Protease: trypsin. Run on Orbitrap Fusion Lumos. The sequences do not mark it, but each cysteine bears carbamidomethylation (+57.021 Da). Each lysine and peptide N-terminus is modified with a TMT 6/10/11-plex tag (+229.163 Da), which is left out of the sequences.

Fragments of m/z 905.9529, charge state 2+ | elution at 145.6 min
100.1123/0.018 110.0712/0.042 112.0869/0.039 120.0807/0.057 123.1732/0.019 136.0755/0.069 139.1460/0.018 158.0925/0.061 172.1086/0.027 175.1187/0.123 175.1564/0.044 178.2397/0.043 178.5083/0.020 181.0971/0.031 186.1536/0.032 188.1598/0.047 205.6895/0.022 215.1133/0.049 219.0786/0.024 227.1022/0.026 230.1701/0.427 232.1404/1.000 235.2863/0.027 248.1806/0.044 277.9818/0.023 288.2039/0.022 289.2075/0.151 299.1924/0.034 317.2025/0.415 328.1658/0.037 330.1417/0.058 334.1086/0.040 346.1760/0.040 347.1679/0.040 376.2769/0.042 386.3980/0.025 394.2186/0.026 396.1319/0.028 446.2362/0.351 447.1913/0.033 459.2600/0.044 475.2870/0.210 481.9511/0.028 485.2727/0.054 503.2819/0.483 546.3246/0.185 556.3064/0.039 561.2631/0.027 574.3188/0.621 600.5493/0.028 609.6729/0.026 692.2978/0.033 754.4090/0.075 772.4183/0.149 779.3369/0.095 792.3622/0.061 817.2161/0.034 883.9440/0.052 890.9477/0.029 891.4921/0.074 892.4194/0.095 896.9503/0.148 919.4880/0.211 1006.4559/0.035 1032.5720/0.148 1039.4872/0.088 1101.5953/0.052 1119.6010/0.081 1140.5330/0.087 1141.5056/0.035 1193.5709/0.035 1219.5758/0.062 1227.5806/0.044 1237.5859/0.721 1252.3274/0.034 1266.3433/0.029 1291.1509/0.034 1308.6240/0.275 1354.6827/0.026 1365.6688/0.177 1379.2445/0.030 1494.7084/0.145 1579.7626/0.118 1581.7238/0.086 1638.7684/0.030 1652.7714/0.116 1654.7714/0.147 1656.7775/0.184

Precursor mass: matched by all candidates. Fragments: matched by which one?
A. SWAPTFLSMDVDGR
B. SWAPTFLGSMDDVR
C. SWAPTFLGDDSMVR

Option A. A count of matched b and y ions gives 22 for A, 14 for B and 14 for C.

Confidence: secure
Peak annotations:
Imm-R-NH3: 112.0869
Imm-F: 120.0807
y(1)-NH3: 158.0925
y(1): 175.1187
y(2)-NH3: 215.1133
internal SM: 219.0786
whole tag: 230.1701
y(2): 232.1404
a(1): 289.2075
b(1): 317.2025
internal PTF-H2O: 328.1658
y(3)-NH3: 330.1417
internal SMD: 334.1086
internal PTF: 346.1760
y(3): 347.1679
y(4): 446.2362
internal LSMD: 447.1913
internal PTFL: 459.2600
a(2): 475.2870
b(2)-H2O: 485.2727
b(2): 503.2819
a(3): 546.3246
b(3)-H2O: 556.3064
y(5): 561.2631
b(3): 574.3188
y(6): 692.2978
b(5)-H2O: 754.4090
b(5): 772.4183
y(7): 779.3369
a(6): 891.4921
y(8): 892.4194
p-H2O++: 896.9503
b(6): 919.4880
b(7): 1032.5720
y(9): 1039.4872
b(8)-H2O: 1101.5953
b(8): 1119.6010
y(10): 1140.5330
y(11)-H2O: 1219.5758
y(11): 1237.5859
y(12): 1308.6240
b(10): 1365.6688
y(13): 1494.7084
b(12): 1579.7626